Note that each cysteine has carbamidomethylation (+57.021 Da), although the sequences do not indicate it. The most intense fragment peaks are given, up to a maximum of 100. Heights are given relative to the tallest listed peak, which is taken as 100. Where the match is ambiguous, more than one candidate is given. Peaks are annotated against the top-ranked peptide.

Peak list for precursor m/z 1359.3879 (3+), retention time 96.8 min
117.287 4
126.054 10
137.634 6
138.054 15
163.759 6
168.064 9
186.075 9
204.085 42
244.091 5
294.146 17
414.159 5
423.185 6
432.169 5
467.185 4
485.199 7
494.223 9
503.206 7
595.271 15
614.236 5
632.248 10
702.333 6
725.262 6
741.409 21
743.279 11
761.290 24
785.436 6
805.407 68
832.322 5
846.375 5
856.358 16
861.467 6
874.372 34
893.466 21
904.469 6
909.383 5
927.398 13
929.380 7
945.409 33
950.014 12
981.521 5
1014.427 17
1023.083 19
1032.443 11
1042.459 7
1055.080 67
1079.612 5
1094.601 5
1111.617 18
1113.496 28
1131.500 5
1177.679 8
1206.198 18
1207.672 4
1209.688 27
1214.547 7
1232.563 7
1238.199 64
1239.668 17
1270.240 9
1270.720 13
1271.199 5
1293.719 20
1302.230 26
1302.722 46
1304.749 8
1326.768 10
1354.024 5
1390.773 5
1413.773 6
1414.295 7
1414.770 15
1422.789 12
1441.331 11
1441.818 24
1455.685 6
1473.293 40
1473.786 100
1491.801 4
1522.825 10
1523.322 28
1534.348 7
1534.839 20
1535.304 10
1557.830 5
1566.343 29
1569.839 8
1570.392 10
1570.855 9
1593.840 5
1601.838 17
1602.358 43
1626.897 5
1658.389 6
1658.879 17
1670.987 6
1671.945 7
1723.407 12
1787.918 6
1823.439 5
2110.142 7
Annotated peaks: y2 294.146, y3 423.185, y4 494.223, y5 595.271, y7 805.407, y8 904.469, y13 1413.773, y14 1569.839, y14++ 785.436, y16++ 893.466, y17++ 950.014, y19++ 1055.080, y20++ 1111.617, y22++ 1209.688, y23++ 1238.199, y24++ 1302.230, y26++ 1422.789, y27++ 1473.293, y28++ 1522.825, y29++ 1566.343, b3 244.091, b5 432.169, b6 503.206, b7 632.248, b8 761.290, b9 874.372, b10 945.409, b11 1032.443, b12 1131.500, b13 1232.563, y7-CH4SO 741.409, y16-CH4SO++ 861.467, y19-CH4SO++ 1023.083, y22-CH4SO++ 1177.679, y23-CH4SO++ 1206.198, y24-NH3++ 1293.719, y26-NH3++ 1414.295, y29-NH3++ 1557.830, b5-H2O 414.159, b6-H2O 485.199, b7-H2O 614.236, b8-H2O 743.279, b9-H2O 856.358, b10-H2O 927.398, b11-H2O 1014.427, b12-H2O 1113.496, b13-H2O 1214.547, b15-H2O 1455.685, a9 846.375, y24++ iso1 1302.722, y27++ iso1 1473.786, y28++ iso1 1523.322, y14 iso1 1570.855
Potential peptides:
- AGDSTAEELASVTQLQGPVLPIISERPAVELVPITAEM[Oxidation]K | 99%
PTMs: oxidation on M38
Elemental formula: C178H299N45O61S
Monoisotopic mass: 4075.1399 Da
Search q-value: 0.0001
Organism: Marchantia polymorpha
Neutral mass: 4075.142 Da

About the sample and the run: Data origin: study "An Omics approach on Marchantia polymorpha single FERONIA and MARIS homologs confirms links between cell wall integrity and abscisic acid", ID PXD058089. The analysed material came from Marchantia polymorpha. Conditions of this sample: run type: fraction series; material: thallus with rhizoids; pooled conditions: Tak-1, Tak-2, Mpfer-1, Mpmri-1; extract: strong cation exchange fractionation; fraction: SCX fraction 7. The protein sample was treated with trypsin for digestion. Acquired on Q Exactive Plus with HCD.